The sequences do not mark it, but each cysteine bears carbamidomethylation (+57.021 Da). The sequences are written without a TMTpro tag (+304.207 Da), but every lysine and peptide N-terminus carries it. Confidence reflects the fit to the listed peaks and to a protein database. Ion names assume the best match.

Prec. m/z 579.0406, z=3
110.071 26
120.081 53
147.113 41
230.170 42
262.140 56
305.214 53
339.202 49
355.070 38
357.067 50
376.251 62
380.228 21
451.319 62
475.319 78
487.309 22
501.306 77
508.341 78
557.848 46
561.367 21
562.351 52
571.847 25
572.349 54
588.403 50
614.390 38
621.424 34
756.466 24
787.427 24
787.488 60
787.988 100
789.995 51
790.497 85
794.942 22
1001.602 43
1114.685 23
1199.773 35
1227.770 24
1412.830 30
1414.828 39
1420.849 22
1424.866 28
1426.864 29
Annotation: 305.214 is whole tag, 451.319 is y1, 501.306 is b6 2+, 508.341 is y2, 557.848 is b7 2+, 614.390 is b8 2+, 621.424 is y3, 756.466 is b4-NH3, 1001.602 is b6, 1114.685 is b7, 1199.773 is a8, 1227.770 is b8
Candidates, best first:
* LRQAVELLGK	90%
Mods: only the fixed ones | Molecular formula: C66[13C]14H141N17[15N]4O20 | Theoretical neutral mass: 1734.1013 Da | Precursor mass error: -0.8 ppm | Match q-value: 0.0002 | Source protein: Gamma-soluble NSF attachment protein (Napg, Q9CWZ7) | Organism: Mus musculus | Order taken from the database: L1-E6

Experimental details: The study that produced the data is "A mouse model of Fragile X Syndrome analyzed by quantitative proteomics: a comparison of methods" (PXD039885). organism=Mus musculus. Conditions of this sample: material: cerebellum; tmt mix: wild type and Fmr1 knockout. Proteolysis: trypsin. Fragment spectra were generated by HCD and measured on Orbitrap Eclipse.